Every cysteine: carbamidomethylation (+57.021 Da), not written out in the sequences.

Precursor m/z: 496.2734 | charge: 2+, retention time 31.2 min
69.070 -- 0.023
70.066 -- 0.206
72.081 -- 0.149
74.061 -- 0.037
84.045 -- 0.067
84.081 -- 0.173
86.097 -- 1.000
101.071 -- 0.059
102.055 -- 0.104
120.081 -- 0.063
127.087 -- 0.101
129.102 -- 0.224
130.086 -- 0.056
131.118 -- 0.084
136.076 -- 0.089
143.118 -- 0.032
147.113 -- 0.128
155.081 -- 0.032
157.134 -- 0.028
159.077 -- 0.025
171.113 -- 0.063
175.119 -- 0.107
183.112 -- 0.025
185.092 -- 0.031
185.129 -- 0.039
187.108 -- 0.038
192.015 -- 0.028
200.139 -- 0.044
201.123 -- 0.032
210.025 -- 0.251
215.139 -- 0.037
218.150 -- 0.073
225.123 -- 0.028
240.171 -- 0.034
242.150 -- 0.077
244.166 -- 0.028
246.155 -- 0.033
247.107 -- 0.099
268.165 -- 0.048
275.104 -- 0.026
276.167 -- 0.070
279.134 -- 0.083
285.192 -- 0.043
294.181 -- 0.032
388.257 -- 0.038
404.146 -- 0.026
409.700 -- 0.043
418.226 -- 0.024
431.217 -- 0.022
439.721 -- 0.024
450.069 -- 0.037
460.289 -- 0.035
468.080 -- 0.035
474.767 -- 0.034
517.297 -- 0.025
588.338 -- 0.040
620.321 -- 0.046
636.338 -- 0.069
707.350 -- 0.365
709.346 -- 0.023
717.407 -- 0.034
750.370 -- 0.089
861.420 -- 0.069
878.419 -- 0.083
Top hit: IK(carb)SCTLAR, 80% or (carb)-IKSCTLAR, 10%
Same sequence; the site is what is uncertain.
Peak annotations (best match): L/I immonium 86.10; y6 707.35; y1 175.12; y7-NH3 861.42; b2-NH3 268.17; y5 620.32; b2 285.19; T immonium 74.06; y4 460.29; y2 246.16; y7-NH3++ 431.22

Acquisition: Sample: Homo sapiens. Protease: trypsin. Peptides were fragmented with HCD and the spectra were recorded on Q Exactive HF.